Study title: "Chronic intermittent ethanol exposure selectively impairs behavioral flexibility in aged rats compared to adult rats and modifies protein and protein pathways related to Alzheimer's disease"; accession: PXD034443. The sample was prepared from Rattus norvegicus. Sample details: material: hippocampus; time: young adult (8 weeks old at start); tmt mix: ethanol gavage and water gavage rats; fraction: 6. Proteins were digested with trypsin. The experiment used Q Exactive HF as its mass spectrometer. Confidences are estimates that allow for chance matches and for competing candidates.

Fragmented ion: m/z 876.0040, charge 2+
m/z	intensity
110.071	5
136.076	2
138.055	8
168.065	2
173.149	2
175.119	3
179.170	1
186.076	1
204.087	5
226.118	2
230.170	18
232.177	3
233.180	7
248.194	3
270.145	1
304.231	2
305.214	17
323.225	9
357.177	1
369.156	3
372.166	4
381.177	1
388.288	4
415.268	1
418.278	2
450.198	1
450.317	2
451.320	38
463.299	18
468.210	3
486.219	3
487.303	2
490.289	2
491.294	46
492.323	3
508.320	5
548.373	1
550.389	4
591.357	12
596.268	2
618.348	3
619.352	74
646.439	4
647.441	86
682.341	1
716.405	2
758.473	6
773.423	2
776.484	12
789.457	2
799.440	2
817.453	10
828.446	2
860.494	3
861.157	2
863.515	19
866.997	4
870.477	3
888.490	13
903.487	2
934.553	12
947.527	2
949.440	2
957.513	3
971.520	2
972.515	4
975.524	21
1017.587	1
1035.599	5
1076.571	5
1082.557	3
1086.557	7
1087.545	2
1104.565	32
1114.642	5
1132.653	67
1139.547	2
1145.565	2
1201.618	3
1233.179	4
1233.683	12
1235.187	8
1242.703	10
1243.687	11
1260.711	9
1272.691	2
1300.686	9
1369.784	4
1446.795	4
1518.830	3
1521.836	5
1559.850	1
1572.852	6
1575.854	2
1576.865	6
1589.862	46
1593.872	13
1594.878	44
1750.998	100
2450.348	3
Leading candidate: (+304.21)-WQPTASEPVK(+304.21)
Reliability: secure, 99%
Theoretical neutral mass: 1749.9911 Da; Precursor error: +1.4 ppm; Cleavages seen: 9 of 9; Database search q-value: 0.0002; Residues the ladder does not order: none
Peak identities: y1 +K(+304.21) at 451.320, y2 +V at 550.389, y3 +P at 647.441, y4 +E at 776.484, y5 +S at 863.515, y6 +A at 934.553, y7 +T at 1035.599, y8 +P at 1132.653, y9 +Q at 1260.711, b1 +(+304.21)-W at 491.294, b2 +Q at 619.352, b3 +P at 716.405, b4 +T at 817.453, b5 +A at 888.490, b6 +S at 975.524, b7 +E at 1104.565, b8 +P at 1201.618, b9 +V at 1300.686, y4-18 at 758.473, y7-18 at 1017.587, y8-18 at 1114.642, y9-18 at 1242.703, y9-17 at 1243.687, b4-18 at 799.440, b5-18 at 870.477, b6-18 at 957.513, b7-18 at 1086.557, b7-17 at 1087.545, a1 at 463.299, a2 at 591.357, a4 at 789.457, a5 at 860.494, a6 at 947.527, a7 at 1076.571, a9 at 1272.691, precursor-18^2 at 866.997, precursor at 1750.998, internal QP at 226.118, internal PTA at 270.145, internal PTAS at 357.177, internal PTASE at 486.219, intact tag at 305.214